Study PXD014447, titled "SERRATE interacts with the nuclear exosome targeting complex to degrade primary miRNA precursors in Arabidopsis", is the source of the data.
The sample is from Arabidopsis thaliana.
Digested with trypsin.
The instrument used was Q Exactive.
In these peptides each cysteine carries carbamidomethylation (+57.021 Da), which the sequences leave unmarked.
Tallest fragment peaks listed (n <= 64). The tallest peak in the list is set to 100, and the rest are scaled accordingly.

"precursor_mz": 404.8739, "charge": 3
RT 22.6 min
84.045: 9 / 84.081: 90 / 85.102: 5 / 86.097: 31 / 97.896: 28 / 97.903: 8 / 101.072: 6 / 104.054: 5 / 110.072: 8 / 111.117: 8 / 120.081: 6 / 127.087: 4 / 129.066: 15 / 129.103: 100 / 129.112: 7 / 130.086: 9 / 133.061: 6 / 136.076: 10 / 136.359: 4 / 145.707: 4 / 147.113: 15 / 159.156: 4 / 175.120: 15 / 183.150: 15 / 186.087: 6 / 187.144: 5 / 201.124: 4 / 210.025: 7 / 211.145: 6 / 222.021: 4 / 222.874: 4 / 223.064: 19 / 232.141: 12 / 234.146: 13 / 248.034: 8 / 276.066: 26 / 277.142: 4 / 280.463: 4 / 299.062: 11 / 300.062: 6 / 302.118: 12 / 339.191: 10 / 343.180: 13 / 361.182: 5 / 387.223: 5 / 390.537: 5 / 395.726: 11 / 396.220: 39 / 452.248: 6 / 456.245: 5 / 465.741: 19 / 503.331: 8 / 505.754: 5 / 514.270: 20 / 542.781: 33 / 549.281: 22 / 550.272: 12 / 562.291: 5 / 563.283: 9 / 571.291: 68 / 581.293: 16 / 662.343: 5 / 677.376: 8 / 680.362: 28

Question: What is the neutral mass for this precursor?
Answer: Evaluating 3 × (m/z − 1.00728) gives 1211.600 Da.

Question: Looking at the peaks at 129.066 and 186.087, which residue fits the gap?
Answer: The two peaks differ by 57.021; this matches glycine (G), residue mass 57.021.

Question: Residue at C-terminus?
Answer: Residue: arginine (R).

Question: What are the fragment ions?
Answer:
ion	m/z
y1 +R	175.12
y2 +G	232.14
y3 +E	361.18
y9++	465.74
y10++ +P	514.27
y10+++	343.18
y11++ +G	542.78
y12++ +G	571.29
b2 +AG	129.07
b3 +G	186.09
b5 +PI	396.22
y10-NH3++	505.75
y12-H2O++	562.29
a2	101.07
imm(E-H2O)	84.05
imm(L/I)	86.10

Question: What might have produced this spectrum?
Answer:
- AGGPIRGGGEEGR	0.99